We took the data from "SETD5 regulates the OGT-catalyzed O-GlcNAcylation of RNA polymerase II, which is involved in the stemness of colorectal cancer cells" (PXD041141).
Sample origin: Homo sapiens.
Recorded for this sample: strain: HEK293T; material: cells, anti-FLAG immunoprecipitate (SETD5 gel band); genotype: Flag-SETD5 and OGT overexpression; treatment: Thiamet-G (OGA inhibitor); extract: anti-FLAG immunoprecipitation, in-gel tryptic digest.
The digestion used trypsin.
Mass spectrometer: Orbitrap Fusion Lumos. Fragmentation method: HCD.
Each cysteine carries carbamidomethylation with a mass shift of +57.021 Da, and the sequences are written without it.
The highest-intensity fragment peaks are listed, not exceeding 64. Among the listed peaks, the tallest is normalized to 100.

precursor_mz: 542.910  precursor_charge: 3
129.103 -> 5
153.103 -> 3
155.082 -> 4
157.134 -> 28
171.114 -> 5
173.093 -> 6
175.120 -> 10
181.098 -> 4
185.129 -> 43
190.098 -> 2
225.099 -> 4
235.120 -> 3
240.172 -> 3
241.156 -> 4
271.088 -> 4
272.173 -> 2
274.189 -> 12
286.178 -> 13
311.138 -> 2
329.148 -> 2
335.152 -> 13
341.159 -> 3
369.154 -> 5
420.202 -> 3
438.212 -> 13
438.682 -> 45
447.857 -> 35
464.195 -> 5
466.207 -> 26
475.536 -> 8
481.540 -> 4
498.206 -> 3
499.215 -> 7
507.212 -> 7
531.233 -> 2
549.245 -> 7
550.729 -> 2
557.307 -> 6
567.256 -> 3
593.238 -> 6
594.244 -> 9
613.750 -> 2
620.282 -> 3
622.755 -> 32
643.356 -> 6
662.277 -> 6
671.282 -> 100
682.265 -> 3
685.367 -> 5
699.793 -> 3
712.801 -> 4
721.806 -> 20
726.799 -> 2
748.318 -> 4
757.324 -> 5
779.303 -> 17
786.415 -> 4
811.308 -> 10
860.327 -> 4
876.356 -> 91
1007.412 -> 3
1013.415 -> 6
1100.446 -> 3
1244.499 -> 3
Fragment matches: y1 = 175.12, y2 = 335.15, y3 = 464.20, y4 = 593.24, y6 = 779.30, y7 = 876.36, y7^2 = 438.68, y8 = 1013.42, y8^2 = 507.21, y9 = 1100.45, y9^2 = 550.73, y10^2 = 594.24, y11 = 1244.50, y11^2 = 622.76, y12^2 = 671.28, y12^3 = 447.86, y13^2 = 721.81, y13^3 = 481.54, y14^2 = 757.32, b2 = 185.13, b3 = 286.18, y8-H2O^2 = 498.21, y11-H2O^2 = 613.75, y12-H2O^2 = 662.28, y13-H2O^2 = 712.80, y14-H2O^2 = 748.32, a2 = 157.13, PG internal = 155.08, AT internal = 173.09, SH internal = 225.10, HP internal = 235.12, PGSS internal = 329.15, GSSH internal = 369.15, PGSSH internal = 466.21
Peptide candidates:
1. LATPGSSHPGEEECR (confident)
Modifications: only the fixed ones; Formula: C65H103N21O26S; Share of listed intensity explained: 80%; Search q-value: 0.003; Source protein: Histone-lysine N-methyltransferase SETD5 (SETD5, Q9C0A6); Neutral mass: 1625.708 Da; Peptide ends: one end was not made by the enzyme